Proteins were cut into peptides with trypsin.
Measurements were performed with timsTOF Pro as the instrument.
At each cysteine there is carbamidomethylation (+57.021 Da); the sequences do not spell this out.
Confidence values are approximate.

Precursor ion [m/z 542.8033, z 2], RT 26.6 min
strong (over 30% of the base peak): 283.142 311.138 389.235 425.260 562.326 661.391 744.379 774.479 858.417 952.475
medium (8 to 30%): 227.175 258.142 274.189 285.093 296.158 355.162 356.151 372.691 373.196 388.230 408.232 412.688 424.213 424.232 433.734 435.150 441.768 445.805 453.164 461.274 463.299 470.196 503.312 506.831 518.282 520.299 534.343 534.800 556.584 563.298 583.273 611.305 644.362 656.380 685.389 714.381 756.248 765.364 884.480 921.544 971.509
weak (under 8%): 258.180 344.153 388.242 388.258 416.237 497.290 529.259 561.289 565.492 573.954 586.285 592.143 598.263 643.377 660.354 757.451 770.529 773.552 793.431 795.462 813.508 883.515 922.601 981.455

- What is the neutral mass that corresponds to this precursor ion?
  The calculation (m/z − 1.00728) × 2 returns 1083.592 Da.

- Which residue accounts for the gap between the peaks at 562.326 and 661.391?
  Taking the difference yields 99.065, in agreement with valine (V), residue mass 99.068.

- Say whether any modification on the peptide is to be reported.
  No, nothing to report.

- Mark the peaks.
  - y3 +LHR, 425.260
- y4 +H, 562.326
- y5 +V, 661.391
- y6 +I, 774.479
- y7 +F, 921.544
- y7(2+), 461.274
- b2 +YF, 311.138
- b5 +IVH, 660.354
- y3-17, 408.232
- y5-17, 644.362
- y6-17, 757.451
- a2, 283.142
- internal FIVH, 497.290

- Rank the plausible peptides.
  YFIVHLHR - 90%

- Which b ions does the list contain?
  b2 and b5.